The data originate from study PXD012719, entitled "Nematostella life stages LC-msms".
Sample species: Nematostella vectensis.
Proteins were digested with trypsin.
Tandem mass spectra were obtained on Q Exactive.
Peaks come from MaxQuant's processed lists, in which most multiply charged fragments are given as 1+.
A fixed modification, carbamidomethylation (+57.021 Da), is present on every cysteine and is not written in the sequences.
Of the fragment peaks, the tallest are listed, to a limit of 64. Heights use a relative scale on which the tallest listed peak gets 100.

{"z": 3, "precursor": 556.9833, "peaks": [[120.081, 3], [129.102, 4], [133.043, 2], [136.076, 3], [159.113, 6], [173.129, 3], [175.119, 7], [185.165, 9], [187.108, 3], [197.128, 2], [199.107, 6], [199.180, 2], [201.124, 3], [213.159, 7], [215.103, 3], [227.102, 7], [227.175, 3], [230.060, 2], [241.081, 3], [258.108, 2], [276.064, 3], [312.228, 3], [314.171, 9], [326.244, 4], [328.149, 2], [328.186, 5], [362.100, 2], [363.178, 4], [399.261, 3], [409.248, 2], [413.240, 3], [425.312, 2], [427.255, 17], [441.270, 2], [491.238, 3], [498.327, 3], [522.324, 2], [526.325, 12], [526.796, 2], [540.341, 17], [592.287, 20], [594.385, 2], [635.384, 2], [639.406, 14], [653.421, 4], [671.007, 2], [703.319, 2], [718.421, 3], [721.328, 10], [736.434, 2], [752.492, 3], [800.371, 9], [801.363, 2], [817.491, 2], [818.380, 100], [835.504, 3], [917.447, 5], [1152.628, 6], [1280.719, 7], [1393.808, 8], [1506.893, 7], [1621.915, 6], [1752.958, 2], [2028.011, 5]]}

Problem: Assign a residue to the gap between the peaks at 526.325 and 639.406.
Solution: Observed 113.081, residue mass 113.084, matched to leucine or isoleucine (L/I).

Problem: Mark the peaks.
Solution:
y1	175.119
y3	363.178
y4	491.238
y5	592.287
y6	721.328
y7	818.380
y8	917.447
b2	213.159
b3	328.186
b4	427.255
b5	526.325
b6	639.406
b7	752.492
y6-H2O	703.319
y7-H2O	800.371
b4-H2O	409.248
a2	185.165
a4	399.261
a5	498.327
int(VD-CO)	187.108
int(VP)	197.128
int(PE-CO)	199.107
int(LI-CO)	199.180
int(VD)	215.103
int(PE)	227.102
int(LI)	227.175
int(VVL)	312.228
int(VDV)	314.171
int(VLI)	326.244
int(PET)	328.149
int(VDVV)	413.240
int(VVLI)	425.312

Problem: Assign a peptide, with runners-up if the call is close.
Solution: LVDVVLIVPETQGMR, 0.99

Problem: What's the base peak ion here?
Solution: What appears at m/z 818.380 is y7, namely the last 7 residues (PETQGMR), charge 1+.

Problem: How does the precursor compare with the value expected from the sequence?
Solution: The computed m/z is 556.9833; the error is therefore 0.0 ppm.

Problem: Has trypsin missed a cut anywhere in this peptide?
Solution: No.